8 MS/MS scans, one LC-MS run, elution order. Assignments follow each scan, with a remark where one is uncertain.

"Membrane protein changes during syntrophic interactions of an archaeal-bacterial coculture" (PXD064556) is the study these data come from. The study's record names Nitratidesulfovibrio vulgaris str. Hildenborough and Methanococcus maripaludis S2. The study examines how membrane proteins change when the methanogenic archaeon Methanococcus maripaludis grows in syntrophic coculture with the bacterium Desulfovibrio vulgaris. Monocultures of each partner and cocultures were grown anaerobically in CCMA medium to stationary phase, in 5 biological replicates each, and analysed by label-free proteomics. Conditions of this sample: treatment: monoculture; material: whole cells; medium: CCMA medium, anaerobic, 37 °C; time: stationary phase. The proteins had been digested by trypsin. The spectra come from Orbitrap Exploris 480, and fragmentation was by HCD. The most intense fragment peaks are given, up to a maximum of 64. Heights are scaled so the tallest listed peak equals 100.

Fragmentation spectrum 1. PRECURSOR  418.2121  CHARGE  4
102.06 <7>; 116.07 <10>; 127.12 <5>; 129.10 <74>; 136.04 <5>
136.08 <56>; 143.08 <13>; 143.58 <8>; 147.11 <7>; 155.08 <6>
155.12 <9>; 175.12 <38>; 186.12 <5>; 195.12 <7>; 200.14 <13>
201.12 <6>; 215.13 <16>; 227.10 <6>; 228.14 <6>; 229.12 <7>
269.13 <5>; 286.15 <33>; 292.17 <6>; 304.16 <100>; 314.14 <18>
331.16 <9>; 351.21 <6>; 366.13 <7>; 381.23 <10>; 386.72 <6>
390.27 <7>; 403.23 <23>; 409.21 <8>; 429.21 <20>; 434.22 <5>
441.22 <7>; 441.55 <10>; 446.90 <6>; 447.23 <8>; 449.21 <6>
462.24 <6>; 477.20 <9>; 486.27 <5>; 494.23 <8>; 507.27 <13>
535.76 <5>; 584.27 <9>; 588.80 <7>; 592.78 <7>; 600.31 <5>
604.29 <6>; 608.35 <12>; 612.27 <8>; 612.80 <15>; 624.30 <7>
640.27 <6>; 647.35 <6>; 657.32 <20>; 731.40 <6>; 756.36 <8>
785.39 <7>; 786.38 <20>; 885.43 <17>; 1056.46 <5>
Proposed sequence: KSDYYKVEGNT[-18.0106]VER (0.90)
Matched peaks: {"y1": 175.12, "y2": 304.16, "y3": 403.23, "y4": 486.27, "y5": 600.31, "y6": 657.32, "y7": 786.38, "y8": 885.43, "y9²⁺": 507.27, "y10²⁺": 588.80, "y11³⁺": 447.23, "b3": 331.16, "b4": 494.23, "b6": 785.39, "b9²⁺": 535.76, "b10²⁺": 592.78, "y2-H2O": 286.15, "y2-H2O²⁺": 143.58, "b4-NH3": 477.20, "b5-NH3": 640.27, "b7-NH3²⁺": 434.22, "b10-NH3²⁺": 584.27, "int VE-CO": 201.12, "int VE": 229.12, "int YK": 292.17, "int SDY": 366.13, "imm(E)": 102.06, "imm(Y)": 136.08}

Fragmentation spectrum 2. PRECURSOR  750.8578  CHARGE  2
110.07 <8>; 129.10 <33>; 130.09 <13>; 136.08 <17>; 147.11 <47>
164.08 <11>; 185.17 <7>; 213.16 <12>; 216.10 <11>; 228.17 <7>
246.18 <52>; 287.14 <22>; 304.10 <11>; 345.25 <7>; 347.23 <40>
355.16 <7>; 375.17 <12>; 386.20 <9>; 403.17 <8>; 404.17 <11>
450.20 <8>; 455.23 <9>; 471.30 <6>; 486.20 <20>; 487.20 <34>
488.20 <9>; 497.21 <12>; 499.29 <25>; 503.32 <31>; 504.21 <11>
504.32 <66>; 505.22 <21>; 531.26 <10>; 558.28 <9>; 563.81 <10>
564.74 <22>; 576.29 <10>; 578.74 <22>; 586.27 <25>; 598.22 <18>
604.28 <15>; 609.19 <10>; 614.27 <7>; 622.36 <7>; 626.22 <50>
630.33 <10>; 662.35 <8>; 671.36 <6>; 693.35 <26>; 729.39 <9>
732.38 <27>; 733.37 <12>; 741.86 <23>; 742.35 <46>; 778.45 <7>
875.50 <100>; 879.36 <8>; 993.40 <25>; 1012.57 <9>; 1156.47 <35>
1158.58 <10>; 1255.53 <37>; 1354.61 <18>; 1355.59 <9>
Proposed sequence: N[+0.9840]GSDNHPGVNYVVK (0.99)
Matched peaks: {"y1": 147.11, "y2": 246.18, "y3": 345.25, "y5": 622.36, "y7": 778.45, "y8": 875.50, "y9": 1012.57, "y10²⁺": 563.81, "y13²⁺": 693.35, "b6": 626.22, "b9": 879.36, "b10": 993.40, "b10²⁺": 497.21, "b11": 1156.47, "b11²⁺": 578.74, "b12": 1255.53, "b13": 1354.61, "y1-H2O": 129.10, "y1-NH3": 130.09, "y2-H2O": 228.17, "b6-NH3": 609.19, "b10-H2O²⁺": 488.20, "a6": 598.22, "parent-H2O²⁺": 741.86, "parent-NH3²⁺": 742.35, "int PGVNY": 531.26, "int PGVNYV": 630.33, "imm(H)": 110.07, "imm(Y)": 136.08}

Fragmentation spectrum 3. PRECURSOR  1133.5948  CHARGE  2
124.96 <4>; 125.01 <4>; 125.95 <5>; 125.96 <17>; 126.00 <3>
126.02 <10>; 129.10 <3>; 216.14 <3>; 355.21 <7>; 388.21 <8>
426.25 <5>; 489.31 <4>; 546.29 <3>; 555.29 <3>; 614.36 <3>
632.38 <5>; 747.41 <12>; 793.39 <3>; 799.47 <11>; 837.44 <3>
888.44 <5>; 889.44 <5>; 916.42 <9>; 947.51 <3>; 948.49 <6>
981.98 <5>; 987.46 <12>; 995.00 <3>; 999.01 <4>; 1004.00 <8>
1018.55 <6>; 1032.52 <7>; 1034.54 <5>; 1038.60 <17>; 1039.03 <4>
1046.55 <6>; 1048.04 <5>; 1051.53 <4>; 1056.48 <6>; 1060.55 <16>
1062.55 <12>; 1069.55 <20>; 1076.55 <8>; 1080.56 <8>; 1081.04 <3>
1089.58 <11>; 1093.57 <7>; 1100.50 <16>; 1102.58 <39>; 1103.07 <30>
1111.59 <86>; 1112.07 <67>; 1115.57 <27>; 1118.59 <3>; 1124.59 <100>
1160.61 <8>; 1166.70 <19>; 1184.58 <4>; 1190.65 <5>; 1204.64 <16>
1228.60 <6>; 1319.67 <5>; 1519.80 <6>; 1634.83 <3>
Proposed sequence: VVASKFDTVDKPAAPAAATQLK plus a calcium ion in place of two protons (+37.947 Da), site not determined (0.90)
Matched peaks: {"y4": 489.31, "y8": 799.47, "y11": 1038.60, "y12": 1166.70, "y13": 1319.67, "y15": 1519.80, "y16": 1634.83, "y19²⁺": 999.01, "y20²⁺": 1034.54, "b6": 632.38, "b7": 747.41, "b9": 947.51, "b10": 1100.50, "b11": 1228.60, "b18²⁺": 889.44, "b20²⁺": 1004.00, "b21²⁺": 1060.55, "y1-H2O": 129.10, "b6-H2O": 614.36, "b20-H2O²⁺": 995.00, "b21-H2O²⁺": 1051.53, "parent-H2O²⁺": 1124.59}

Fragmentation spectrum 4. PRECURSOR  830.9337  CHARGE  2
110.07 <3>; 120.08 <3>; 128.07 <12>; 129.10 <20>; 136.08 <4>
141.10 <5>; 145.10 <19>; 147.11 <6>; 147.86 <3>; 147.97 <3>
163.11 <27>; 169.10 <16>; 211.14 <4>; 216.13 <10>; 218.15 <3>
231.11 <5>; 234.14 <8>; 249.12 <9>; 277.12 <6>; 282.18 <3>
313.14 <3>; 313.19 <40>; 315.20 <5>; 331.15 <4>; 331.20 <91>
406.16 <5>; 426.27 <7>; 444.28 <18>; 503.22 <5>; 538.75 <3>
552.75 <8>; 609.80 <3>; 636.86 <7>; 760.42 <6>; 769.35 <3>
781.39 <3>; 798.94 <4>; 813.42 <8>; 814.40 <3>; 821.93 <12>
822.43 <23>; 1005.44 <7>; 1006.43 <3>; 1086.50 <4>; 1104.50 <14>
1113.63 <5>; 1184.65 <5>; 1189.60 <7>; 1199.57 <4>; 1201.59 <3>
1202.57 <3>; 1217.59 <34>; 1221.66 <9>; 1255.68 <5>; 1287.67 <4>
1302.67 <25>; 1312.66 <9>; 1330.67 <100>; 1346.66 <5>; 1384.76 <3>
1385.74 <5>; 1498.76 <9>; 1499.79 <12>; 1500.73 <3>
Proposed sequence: EFEAAGERDVILP[+15.9949]AK (0.35)
Matched peaks: {"y1": 147.11, "y2": 218.15, "y3": 331.20, "y4": 444.28, "y10": 1113.63, "y11": 1184.65, "y12": 1255.68, "y13": 1384.76, "b2": 277.12, "b3": 406.16, "b9": 1005.44, "b9²⁺": 503.22, "b10": 1104.50, "b10²⁺": 552.75, "b11": 1217.59, "b12": 1330.67, "y1-H2O": 129.10, "y3-H2O": 313.19, "y4-H2O": 426.27, "b10-H2O": 1086.50, "b11-H2O": 1199.57, "b12-H2O": 1312.66, "a2": 249.12, "a12": 1302.67, "parent-H2O²⁺": 821.93, "parent-NH3²⁺": 822.43, "imm(F)": 120.08}

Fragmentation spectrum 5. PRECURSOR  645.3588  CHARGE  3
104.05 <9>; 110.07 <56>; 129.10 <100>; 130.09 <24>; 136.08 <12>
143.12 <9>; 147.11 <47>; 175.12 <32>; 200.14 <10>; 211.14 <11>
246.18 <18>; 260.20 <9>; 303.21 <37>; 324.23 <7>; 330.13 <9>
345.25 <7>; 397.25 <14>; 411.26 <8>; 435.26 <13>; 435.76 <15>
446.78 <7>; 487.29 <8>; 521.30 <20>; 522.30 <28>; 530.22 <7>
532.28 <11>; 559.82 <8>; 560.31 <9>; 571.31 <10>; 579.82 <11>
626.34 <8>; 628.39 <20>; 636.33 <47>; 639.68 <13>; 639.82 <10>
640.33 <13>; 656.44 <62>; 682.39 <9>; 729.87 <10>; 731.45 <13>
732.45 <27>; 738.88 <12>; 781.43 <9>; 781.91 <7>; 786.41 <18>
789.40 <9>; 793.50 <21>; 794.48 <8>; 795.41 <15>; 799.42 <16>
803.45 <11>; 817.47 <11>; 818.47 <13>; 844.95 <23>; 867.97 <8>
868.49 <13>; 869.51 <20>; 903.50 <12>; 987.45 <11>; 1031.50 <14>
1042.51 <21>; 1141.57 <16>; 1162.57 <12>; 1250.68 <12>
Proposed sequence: KAEELLDQN[+0.9840]VHPTIVVK (0.70); KAEELLDQ[+0.9840]NVHPTIVVK (0.25)
Matched peaks, assuming the first: {"y1": 147.11, "y2": 246.18, "y3": 345.25, "y6": 656.44, "y7": 793.50, "y7²⁺": 397.25, "y8²⁺": 446.78, "y11": 1250.68, "y12²⁺": 682.39, "y14²⁺": 803.45, "y15²⁺": 867.97, "y16²⁺": 903.50, "b2": 200.14, "b5": 571.31, "b7": 799.42, "b9": 1042.51, "b10": 1141.57, "b11²⁺": 639.82, "b13²⁺": 738.88, "b14²⁺": 795.41, "b15²⁺": 844.95, "y1-H2O": 129.10, "y1-NH3": 130.09, "y10-NH3²⁺": 559.82, "b13-H2O²⁺": 729.87, "b14-H2O²⁺": 786.41, "parent-NH3³⁺": 639.68, "int AEE": 330.13, "int PTIV": 411.26, "imm(H)": 110.07, "b11²⁺ iso1": 640.33}

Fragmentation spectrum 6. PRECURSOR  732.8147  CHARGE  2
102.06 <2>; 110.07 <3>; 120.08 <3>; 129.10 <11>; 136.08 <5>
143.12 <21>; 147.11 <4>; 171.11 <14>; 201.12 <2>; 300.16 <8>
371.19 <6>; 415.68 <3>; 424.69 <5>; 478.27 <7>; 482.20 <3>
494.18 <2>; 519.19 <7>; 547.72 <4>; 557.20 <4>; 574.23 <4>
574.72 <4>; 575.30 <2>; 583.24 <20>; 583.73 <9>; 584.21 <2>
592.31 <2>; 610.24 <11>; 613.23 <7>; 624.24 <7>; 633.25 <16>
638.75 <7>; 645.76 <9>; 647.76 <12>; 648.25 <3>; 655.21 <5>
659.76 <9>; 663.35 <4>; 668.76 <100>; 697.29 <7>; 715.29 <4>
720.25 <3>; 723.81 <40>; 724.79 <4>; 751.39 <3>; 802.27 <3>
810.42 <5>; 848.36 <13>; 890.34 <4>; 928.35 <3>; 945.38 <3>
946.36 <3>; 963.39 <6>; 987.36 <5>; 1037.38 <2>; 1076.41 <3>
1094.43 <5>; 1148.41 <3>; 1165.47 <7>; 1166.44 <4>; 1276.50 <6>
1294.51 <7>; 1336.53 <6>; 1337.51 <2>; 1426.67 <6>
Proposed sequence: AVEAMDFANPYAK plus a calcium ion in place of two protons (+37.947 Da), site not determined (0.90)
Matched peaks: {"y1": 147.11, "y4": 478.27, "y5": 592.31, "y6": 663.35, "y7": 810.42, "y8": 963.39, "y8²⁺": 482.20, "y9": 1094.43, "y9²⁺": 547.72, "y10": 1165.47, "y10²⁺": 583.24, "y11": 1294.51, "y11²⁺": 647.76, "y12²⁺": 697.29, "b2": 171.11, "b3": 300.16, "b4": 371.19, "b6": 655.21, "b9": 987.36, "y1-H2O": 129.10, "y2-NH3": 201.12, "y8-H2O": 945.38, "y8-NH3": 946.36, "y9-H2O": 1076.41, "y10-H2O²⁺": 574.23, "y10-NH3²⁺": 574.72, "y11-H2O": 1276.50, "y11-H2O²⁺": 638.75, "a2": 143.12, "parent-H2O²⁺": 723.81, "imm(E)": 102.06, "imm(F)": 120.08, "imm(Y)": 136.08}

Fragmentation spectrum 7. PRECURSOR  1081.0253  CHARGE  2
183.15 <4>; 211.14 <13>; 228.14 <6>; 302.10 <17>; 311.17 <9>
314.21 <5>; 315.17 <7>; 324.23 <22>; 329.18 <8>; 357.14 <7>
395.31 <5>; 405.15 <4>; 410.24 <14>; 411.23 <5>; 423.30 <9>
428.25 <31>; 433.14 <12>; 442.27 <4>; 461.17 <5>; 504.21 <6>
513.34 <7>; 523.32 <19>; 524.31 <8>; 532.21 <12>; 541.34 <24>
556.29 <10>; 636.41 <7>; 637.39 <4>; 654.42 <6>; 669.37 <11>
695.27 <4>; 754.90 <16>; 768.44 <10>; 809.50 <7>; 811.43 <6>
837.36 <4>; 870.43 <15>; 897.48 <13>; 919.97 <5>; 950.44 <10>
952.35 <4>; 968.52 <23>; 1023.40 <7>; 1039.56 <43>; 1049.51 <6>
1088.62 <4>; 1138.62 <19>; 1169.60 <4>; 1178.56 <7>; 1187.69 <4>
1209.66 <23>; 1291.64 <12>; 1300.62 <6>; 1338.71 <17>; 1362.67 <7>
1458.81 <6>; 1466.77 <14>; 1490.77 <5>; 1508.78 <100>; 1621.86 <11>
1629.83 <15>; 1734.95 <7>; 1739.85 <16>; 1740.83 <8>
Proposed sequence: ADDMVYQEAVAAEVIQVN[-17.0265]GR (0.50); ADDMVYQEAVAAEVIQ[-17.0265]VNGR (0.20)
Matched peaks, assuming the first: {"y5": 556.29, "y6": 669.37, "y7": 768.44, "y8": 897.48, "y9": 968.52, "y10": 1039.56, "y11": 1138.62, "y12": 1209.66, "y13": 1338.71, "y14": 1466.77, "y15": 1629.83, "b3": 302.10, "b4": 433.14, "b5": 532.21, "b6": 695.27, "b9": 1023.40, "a4": 405.15, "a5": 504.21, "int DDMV": 461.17}

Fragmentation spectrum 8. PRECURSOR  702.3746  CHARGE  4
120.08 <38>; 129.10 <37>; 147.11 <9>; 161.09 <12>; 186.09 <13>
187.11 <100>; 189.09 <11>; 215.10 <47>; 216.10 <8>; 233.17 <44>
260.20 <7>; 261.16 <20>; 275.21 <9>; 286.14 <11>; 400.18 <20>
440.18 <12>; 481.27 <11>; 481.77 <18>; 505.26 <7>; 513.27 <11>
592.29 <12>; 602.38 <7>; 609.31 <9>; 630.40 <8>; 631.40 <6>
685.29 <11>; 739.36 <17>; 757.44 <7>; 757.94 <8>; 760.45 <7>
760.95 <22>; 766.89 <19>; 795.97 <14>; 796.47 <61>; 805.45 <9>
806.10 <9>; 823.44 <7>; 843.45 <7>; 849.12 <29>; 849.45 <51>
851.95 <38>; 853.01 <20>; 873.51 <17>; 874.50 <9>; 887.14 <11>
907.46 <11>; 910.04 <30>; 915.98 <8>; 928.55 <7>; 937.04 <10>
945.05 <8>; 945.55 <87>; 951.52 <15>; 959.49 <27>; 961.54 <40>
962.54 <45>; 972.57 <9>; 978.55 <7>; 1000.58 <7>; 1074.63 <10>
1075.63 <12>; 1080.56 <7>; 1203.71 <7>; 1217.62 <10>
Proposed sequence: FLMDESKDVNINIGEKVSVLNAEIK picked at isotope +1 (0.35); FLMDESKDVN[+0.9840]INIGEKVSVLNAEIK (0.20); FLMDESKDVNIN[+0.9840]IGEKVSVLNAEIK (0.10)
Matched peaks, assuming the first: {"y1": 147.11, "y2": 260.20, "y8": 873.51, "y9": 972.57, "y14²⁺": 757.44, "y23³⁺": 849.12, "b2": 261.16, "b23³⁺": 849.45, "b24³⁺": 887.14, "y1-H2O": 129.10, "y15-NH3²⁺": 805.45, "a2": 233.17, "imm(F)": 120.08, "y14²⁺ iso1": 757.94}